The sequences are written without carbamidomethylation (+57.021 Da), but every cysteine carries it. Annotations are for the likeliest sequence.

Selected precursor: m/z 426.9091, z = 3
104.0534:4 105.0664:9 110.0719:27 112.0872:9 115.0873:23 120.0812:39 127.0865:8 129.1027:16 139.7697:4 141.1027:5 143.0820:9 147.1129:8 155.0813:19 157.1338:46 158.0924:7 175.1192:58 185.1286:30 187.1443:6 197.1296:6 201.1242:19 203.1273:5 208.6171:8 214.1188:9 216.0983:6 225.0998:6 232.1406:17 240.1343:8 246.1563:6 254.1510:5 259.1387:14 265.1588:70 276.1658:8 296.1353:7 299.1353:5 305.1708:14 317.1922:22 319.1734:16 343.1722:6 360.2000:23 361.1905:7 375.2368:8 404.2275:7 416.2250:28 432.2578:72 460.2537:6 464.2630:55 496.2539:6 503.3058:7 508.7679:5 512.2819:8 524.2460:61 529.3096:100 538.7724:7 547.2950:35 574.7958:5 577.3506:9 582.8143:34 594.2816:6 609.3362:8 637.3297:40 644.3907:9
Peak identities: 110.0719 -> imm. H | 112.0872 -> imm. R-NH3 | 127.0865 -> internal PG-CO | 155.0813 -> internal PG | 157.1338 -> internal AL-CO | 158.0924 -> y1-NH3 | 175.1192 -> y1 | 185.1286 -> internal AL | 201.1242 -> a2 | 225.0998 -> internal SH | 254.1510 -> internal PGV | 259.1387 -> y2-NH3 | 265.1588 -> y5++ | 276.1658 -> y2 | 296.1353 -> internal SHA | 319.1734 -> b6++ | 375.2368 -> y3 | 432.2578 -> y4 | 496.2539 -> a5 | 512.2819 -> y5-NH3 | 524.2460 -> b5 | 529.3096 -> y5 | 609.3362 -> a6 | 637.3297 -> b6
Interpretation: DLSHALLPGVTR (near certain, 99%)
Elemental formula: C56H95N17O17
Calculated mass: 1277.7092 Da
Error: -2.9 ppm
Explained intensity: 58%
Backbone bonds with an ion: 7 of 11
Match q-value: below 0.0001
From protein: Probable branched-chain-amino-acid aminotransferase (Pden_3425, A1B7K2)
Organism: Paracoccus denitrificans
Precursor neutral mass: 1277.705 Da
Stretches of unproven order: D1-A5

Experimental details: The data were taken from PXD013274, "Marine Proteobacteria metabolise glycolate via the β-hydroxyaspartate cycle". Sample from Paracoccus denitrificans PD1222. Recorded for this sample: strain: PD1222; material: cells; time: mid-exponential phase; extract: SDS lysate, tryptic peptides (SP3). enzyme=trypsin. Recorded on Q Exactive.